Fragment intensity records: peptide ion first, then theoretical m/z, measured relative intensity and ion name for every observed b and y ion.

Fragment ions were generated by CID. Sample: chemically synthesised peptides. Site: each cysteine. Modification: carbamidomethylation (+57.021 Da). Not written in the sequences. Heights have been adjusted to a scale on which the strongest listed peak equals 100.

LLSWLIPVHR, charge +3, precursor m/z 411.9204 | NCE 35
<pre>
504.29 [100] y8++
508.30 [58] y4+
254.65 [45] y4++
613.37 [25] b5+
227.18 [23] b2+
560.83 [14] y9++
460.78 [6] y7++
500.29 [6] b4+
311.20 [5] y5++
726.45 [4] b6+
312.18 [4] y2+
367.74 [4] y6++
734.47 [3] y6+
621.38 [3] y5+
314.21 [2] b3+
175.12 [2] y1+
411.25 [1] y3+
823.51 [1] b7+
206.13 [1] y3++
920.55 [1] y7+
</pre>

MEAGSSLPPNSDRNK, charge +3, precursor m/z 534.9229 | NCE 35
<pre>
671.81 [100] b13++
671.84 [100] y13++
736.36 [22] y14++
261.09 [13] b2+
261.16 [13] y2+
636.32 [13] y12++
464.24 [11] y8++
607.81 [6] y11++
520.78 [5] y9++
564.29 [4] y10++
332.13 [4] b3+
476.18 [3] b5+
927.46 [2] y8+
676.30 [2] b7+
728.83 [2] b14++
417.26 [1] y3+
389.15 [1] b4+
733.36 [1] y6+
619.32 [1] y5+
830.41 [1] y7+
209.13 [1] y3++
563.21 [1] b6+
415.71 [1] y7++
367.18 [1] y6++
870.40 [1] b9+
310.16 [1] y5++
1214.61 [1] y11+
984.45 [1] b10+
1040.55 [1] y9+
1186.50 [1] b12+
</pre>

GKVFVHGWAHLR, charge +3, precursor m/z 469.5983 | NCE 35
<pre>
611.34 [100] y10++
561.80 [29] y9++
739.40 [11] y6+
438.73 [10] y7++
186.12 [9] b2+
370.20 [7] y6++
432.26 [7] b4+
488.27 [6] y8++
496.30 [5] y4+
334.70 [5] b6++
425.26 [4] y3+
668.39 [3] b6+
682.38 [3] y5+
285.19 [3] b3+
456.25 [3] b8++
363.21 [3] b7++
531.33 [2] b5+
175.12 [2] y1+
288.20 [2] y2+
560.30 [2] b10++
491.77 [1] b9++
341.69 [1] y5++
876.46 [1] y7+
675.38 [1] y11++
213.13 [1] y3++
975.53 [1] y8+
725.41 [1] b7+
266.17 [1] b5++
982.53 [1] b9+
911.49 [1] b8+
</pre>

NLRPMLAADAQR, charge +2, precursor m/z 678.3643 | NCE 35
<pre>
982.51 [100] b9+
374.21 [66] y3+
972.49 [62] y9+
384.24 [15] b3+
1181.61 [11] b11+
867.49 [7] b8+
1053.55 [6] b10+
631.32 [6] y6+
796.45 [5] b7+
621.34 [5] y11++
725.41 [4] b6+
744.40 [4] y7+
564.80 [4] y10++
612.33 [3] b5+
560.28 [3] y5+
489.24 [3] y4+
591.31 [3] b11++
486.75 [2] y9++
491.76 [2] b9++
527.28 [1] b10++
434.25 [1] b8++
228.13 [1] b2+
875.44 [1] y8+
398.73 [1] b7++
303.18 [1] y2+
316.16 [1] y6++
438.22 [1] y8++
481.29 [1] b4+
363.21 [1] b6++
1128.59 [1] y10+
1241.68 [1] y11+
</pre>

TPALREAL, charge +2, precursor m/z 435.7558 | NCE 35
<pre>
385.23 [100] y7++
672.40 [41] y6+
370.21 [25] b7++
601.37 [17] y5+
488.28 [13] y4+
199.11 [11] b2+
739.41 [9] b7+
336.71 [8] y6++
270.14 [7] b3+
270.17 [7] b5++
334.69 [5] b6++
769.46 [5] y7+
383.23 [3] b4+
539.33 [3] b5+
668.37 [3] b6+
132.10 [2] y1+
203.14 [2] y2+
332.18 [1] y3+
301.19 [1] y5++
</pre>

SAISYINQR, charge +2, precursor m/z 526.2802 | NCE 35
<pre>
780.40 [100] y6+
447.25 [96] y7++
417.22 [52] y3+
693.37 [48] y5+
272.16 [22] b3+
635.34 [21] b6+
359.19 [17] b4+
893.48 [9] y7+
303.18 [8] y2+
175.12 [6] y1+
530.30 [6] y4+
749.38 [4] b7+
877.44 [4] b8+
159.08 [4] b2+
347.19 [3] y5++
964.52 [1] y8+
</pre>

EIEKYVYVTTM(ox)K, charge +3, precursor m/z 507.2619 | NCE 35
<pre>
496.24 [100] y4+
595.31 [48] y5+
379.69 [43] y6++
758.38 [36] y6+
395.20 [22] y3+
298.16 [21] y5++
639.33 [14] y10++
248.63 [9] y4++
463.24 [8] b7++
762.40 [5] b6+
574.80 [4] y9++
381.71 [3] b6++
925.47 [3] b7+
294.15 [3] y2+
429.23 [2] y7++
563.29 [2] b9++
243.13 [1] b2+
372.18 [1] b3+
512.77 [1] b8++
663.33 [1] b5+
1024.54 [1] b8+
695.87 [1] y11++
332.17 [1] b5++
687.34 [1] b11++
613.82 [1] b10++
857.44 [1] y7+
510.76 [1] y8++
198.10 [1] y3++
147.11 [1] y1+
1020.51 [1] y8+
</pre>

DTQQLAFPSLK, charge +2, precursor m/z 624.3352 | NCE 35
<pre>
444.28 [100] y4+
591.35 [73] y5+
662.39 [65] y6+
804.39 [65] b7+
657.32 [45] b6+
586.28 [41] b5+
775.47 [23] y7+
516.30 [19] y9++
903.53 [17] y8+
1101.56 [11] b10+
473.20 [9] b4+
347.23 [3] y3+
901.44 [3] b8+
1031.59 [3] y9+
345.14 [2] b3+
566.82 [2] y10++
988.47 [1] b9+
260.20 [1] y2+
452.27 [1] y8++
217.08 [1] b2+
388.24 [1] y7++
296.18 [1] y5++
1132.64 [1] y10+
</pre>

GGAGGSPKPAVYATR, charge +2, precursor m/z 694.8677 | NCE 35
<pre>
777.43 [100] y7+
1002.57 [94] y9+
510.27 [21] y4+
602.33 [15] y12++
637.85 [12] y13++
879.47 [11] b11+
680.37 [9] y6+
666.36 [9] y14++
501.79 [8] y9++
612.31 [8] b8+
905.52 [7] y8+
609.34 [6] y5+
1113.57 [6] b13+
1089.61 [5] y10+
276.17 [5] y2+
1214.62 [5] b14+
347.20 [5] y3+
1042.53 [5] b12+
573.82 [4] y11++
453.26 [4] y8++
387.16 [4] b6+
1146.63 [3] y11+
607.81 [3] b14++
300.13 [2] b5+
440.24 [2] b11++
780.40 [2] b10+
484.22 [2] b7+
389.22 [2] y7++
709.36 [1] b9+
1203.65 [1] y12+
355.19 [1] b9++
243.11 [1] b4+
1274.69 [1] y13+
</pre>